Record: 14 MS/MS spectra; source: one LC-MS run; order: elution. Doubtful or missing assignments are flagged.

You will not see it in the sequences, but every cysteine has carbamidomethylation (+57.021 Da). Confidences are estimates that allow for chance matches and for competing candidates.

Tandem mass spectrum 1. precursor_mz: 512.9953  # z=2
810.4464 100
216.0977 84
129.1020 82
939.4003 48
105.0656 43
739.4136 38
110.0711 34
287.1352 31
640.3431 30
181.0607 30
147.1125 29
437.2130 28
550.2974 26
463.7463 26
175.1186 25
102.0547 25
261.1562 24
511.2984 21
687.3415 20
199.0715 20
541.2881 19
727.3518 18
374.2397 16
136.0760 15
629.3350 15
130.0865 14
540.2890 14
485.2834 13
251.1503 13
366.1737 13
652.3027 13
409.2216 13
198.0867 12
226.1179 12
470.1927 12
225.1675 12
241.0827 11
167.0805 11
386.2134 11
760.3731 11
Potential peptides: unidentified

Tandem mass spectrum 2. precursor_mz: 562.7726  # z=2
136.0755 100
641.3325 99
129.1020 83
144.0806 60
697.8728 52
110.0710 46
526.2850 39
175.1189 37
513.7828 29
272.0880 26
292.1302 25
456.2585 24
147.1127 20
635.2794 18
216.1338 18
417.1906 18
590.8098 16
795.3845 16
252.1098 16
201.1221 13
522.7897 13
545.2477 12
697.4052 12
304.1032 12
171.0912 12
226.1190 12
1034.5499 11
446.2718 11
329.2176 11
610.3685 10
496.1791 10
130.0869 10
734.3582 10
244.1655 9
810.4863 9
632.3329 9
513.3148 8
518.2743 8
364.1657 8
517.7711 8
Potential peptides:
* GVYAVGDVCGK 0.60
* something unlisted 0.40
Annotated peaks: 136.0755 [imm Y] | 129.1020 [a2] | 147.1127 [y1] | 635.2794 [y6] | 130.0869 [y1-NH3] | 734.3582 [y7] | 364.1657 [y3]

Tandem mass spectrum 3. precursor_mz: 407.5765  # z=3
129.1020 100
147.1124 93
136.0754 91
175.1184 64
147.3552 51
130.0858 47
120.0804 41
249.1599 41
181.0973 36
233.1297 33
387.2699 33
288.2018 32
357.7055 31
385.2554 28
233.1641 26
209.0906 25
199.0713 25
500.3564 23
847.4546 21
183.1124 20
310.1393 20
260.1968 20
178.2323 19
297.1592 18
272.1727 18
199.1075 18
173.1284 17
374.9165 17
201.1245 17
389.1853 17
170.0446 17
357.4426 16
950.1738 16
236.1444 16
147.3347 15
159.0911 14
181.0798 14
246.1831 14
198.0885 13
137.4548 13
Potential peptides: not identified

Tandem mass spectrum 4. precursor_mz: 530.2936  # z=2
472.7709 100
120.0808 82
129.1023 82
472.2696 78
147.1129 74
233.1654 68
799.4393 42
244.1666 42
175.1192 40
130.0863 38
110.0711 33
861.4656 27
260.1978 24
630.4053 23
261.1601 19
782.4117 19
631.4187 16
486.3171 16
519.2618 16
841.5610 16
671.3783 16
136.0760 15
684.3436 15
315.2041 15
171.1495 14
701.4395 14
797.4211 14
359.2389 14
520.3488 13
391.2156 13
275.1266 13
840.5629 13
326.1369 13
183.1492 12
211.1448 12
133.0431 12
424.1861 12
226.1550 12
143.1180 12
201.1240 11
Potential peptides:
* FLQENLAPK 0.80
* something unlisted 0.20
Annotated peaks: 120.0808 [imm F] | 129.1023 [y1-H2O] | 147.1129 [y1] | 233.1654 [a2] | 799.4393 [y7] | 244.1666 [y2] | 130.0863 [y1-NH3] | 261.1601 [b2] | 782.4117 [y7-NH3] | 671.3783 [y6] | 315.2041 [y3] | 391.2156 [y7-H2O²⁺] | 226.1550 [y2-H2O]

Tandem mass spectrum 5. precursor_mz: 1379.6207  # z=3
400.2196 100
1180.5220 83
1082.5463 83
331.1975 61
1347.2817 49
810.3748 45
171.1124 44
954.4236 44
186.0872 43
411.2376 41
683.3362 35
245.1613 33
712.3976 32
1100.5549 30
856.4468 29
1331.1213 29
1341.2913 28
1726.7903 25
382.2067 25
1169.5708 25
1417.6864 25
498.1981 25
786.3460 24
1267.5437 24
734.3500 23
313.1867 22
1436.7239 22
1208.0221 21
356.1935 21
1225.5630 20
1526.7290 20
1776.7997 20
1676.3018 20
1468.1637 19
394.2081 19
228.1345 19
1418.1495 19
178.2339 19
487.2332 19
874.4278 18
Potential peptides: no reliable match

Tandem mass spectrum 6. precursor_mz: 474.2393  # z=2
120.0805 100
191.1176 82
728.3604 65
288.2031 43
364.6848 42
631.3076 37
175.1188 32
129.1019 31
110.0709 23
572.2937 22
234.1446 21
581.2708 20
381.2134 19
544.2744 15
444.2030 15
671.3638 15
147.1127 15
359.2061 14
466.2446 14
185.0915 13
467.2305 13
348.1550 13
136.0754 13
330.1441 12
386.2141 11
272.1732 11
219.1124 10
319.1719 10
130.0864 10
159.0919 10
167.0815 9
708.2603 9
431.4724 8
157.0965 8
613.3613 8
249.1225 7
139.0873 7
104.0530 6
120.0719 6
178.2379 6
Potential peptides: unidentified

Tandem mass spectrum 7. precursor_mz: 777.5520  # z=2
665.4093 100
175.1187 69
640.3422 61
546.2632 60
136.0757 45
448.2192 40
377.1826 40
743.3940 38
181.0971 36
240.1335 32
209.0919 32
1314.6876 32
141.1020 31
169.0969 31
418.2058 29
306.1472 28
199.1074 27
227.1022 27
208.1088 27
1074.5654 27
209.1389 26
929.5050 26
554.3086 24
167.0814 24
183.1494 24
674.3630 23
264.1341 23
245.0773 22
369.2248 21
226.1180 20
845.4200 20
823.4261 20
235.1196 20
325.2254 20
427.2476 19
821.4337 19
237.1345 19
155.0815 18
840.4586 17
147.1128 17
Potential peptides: unidentified

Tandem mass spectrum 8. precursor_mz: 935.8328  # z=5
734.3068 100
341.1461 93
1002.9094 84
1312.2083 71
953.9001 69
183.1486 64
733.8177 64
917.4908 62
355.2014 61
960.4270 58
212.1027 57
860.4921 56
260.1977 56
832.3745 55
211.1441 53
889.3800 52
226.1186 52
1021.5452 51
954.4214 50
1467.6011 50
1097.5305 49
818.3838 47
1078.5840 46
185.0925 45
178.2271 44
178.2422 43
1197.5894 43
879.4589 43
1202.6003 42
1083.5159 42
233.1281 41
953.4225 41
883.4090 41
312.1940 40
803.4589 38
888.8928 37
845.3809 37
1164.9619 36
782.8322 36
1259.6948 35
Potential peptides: no reliable match

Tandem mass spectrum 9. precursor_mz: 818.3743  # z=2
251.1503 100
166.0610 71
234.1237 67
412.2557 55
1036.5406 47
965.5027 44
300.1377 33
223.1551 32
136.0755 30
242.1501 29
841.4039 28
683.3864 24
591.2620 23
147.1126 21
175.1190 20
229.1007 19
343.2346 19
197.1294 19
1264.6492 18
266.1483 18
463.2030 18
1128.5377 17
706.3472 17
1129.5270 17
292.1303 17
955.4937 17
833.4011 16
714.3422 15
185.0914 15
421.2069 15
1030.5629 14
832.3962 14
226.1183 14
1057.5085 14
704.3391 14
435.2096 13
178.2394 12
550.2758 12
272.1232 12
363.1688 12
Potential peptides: unassigned

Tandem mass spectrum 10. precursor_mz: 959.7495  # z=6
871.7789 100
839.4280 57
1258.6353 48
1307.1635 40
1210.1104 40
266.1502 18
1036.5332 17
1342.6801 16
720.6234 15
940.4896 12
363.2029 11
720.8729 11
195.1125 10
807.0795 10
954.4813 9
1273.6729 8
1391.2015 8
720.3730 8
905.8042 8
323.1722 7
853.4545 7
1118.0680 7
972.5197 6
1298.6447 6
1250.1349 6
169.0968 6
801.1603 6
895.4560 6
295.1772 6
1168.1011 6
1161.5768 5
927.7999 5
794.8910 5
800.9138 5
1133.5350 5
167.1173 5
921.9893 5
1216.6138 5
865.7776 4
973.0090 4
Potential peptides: no confident match

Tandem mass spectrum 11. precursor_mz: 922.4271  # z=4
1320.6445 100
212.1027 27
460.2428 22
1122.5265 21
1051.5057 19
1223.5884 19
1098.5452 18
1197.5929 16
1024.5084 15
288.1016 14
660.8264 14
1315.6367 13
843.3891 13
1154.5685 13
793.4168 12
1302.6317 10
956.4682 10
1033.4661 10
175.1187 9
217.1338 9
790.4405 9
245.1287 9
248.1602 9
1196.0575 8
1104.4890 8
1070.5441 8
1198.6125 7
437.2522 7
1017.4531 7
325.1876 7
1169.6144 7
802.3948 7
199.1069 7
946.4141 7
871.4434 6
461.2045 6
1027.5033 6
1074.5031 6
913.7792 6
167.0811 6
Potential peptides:
* RGEWWQLSY(ph)CTQSVGGPEGLQSTQAMAFLYR 0.25
* RGEWWQLS(ph)YCTQSVGGPEGLQSTQAMAFLYR 0.15
* IRAEEEDLAAVPFLASDNEEEEDDKGST(ph)GSLIR picked at isotope +1 0.15
* RGEWWQLSYCTQS(ph)VGGPEGLQSTQAMAFLYR 0.10
* something unlisted 0.35
Annotated peaks (best match): 1315.6367 [y11] | 843.3891 [b6] | 956.4682 [b7] | 175.1187 [y1] | 1070.5441 [y20²⁺] | 871.4434 [y7]

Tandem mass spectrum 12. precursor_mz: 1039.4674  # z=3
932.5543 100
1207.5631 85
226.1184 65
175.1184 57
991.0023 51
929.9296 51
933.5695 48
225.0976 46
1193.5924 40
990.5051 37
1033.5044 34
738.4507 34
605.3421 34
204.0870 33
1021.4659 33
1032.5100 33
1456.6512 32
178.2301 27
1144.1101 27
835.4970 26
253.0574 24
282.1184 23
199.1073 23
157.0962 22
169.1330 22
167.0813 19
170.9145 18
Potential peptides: unidentified

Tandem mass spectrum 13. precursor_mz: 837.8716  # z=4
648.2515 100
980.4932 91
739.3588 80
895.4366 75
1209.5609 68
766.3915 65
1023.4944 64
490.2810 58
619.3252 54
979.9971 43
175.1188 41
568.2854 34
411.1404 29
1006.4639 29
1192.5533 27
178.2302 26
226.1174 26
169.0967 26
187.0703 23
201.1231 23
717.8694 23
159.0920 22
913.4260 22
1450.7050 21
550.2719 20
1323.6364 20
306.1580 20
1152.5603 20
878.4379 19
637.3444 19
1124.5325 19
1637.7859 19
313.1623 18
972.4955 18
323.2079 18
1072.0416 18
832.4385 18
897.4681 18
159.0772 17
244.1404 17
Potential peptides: no reliable match

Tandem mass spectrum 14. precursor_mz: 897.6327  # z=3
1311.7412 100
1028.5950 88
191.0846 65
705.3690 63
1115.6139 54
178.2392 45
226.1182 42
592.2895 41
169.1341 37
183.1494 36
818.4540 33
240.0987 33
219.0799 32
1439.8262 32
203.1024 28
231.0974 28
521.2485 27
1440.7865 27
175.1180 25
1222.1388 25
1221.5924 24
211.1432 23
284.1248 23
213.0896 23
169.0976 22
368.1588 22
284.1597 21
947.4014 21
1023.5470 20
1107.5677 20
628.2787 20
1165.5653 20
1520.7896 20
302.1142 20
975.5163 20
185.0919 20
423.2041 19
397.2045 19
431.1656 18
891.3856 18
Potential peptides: no confident match

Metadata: Taxon: Mus musculus. The sample: strain: C57; material: sensorimotor cortex homogenate; treatment: alpha-synuclein preformed fibrils; time: 3 months post-injection; extract: phosphopeptide enrichment (PolyMAC). Digestion protease: trypsin. Mass spectrometer Orbitrap Fusion Lumos, fragmentation HCD.